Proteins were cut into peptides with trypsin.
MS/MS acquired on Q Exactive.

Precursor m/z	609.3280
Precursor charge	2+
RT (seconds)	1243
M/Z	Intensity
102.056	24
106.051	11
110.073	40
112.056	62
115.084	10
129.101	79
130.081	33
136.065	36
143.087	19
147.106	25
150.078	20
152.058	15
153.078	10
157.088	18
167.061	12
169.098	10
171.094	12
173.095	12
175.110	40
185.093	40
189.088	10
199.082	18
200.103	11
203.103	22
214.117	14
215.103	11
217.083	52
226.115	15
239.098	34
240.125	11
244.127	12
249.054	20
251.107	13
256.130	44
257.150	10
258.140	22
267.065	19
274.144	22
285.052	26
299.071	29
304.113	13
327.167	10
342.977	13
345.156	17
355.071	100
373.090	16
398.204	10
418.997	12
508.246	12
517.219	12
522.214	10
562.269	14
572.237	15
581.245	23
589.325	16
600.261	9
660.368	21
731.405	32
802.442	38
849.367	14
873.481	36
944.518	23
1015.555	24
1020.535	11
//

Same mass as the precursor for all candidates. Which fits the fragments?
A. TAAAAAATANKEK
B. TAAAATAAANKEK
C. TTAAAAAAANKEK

Best fit: C
Matching the b and y ions to the spectrum gives 3 for A, 5 for B and 7 for C.

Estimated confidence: very strong, 99%
Fragment annotation: 256.13 b3-H2O, 185.09 b2-H2O, 175.11 a2, 802.44 y8, 873.48 y9, 731.41 y7, 102.06 Imm-E, 1015.56 y11, 944.52 y10, 203.10 b2, 660.37 y6, 214.12 internal AAA, 398.20 b5-H2O, 327.17 b4-H2O